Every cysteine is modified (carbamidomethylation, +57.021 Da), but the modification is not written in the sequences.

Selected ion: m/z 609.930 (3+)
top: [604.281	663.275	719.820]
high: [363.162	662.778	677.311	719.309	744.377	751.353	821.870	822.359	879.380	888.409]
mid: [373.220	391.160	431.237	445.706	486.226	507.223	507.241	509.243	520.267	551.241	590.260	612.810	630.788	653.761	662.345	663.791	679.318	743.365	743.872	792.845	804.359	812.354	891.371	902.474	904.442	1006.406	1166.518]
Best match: ADGFLCEFHFPATCR
Reliability: 99%
Runners-up: none
Mods: only the fixed ones
Chemical formula: C81H114N22O23S2
Monoisotopic mass: 1826.7869 Da
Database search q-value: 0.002
Protein match: Thrombomodulin (THBD, P07204)
Position in protein: 162-176
Species: Homo sapiens
Precursor neutral mass: 1826.768 Da
Stretches of unproven order: A1-G3, C6-F8, A12-R15
Annotation: a4 at 363.162, b4 at 391.160, b5-H2O at 486.226, y4 at 507.241, y8-H2O^2+ at 509.243, y5 at 604.281, y10-H2O^2+ at 653.761, y10^2+ at 662.778, y11^2+ at 719.309, y6 at 751.353, y12^2+ at 792.845, y13-H2O^2+ at 812.354, y7 at 888.409

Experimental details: Species of origin: Homo sapiens. Proteomic and phosphoproteomic profiling of esophagogastric junction adenocarcinoma tumors and paired normal adjacent tissues from patients. The design supports tumor versus normal adjacent tissue comparisons and comparison of proteomic subtypes among tumors. Digested with trypsin. Run on autoflex.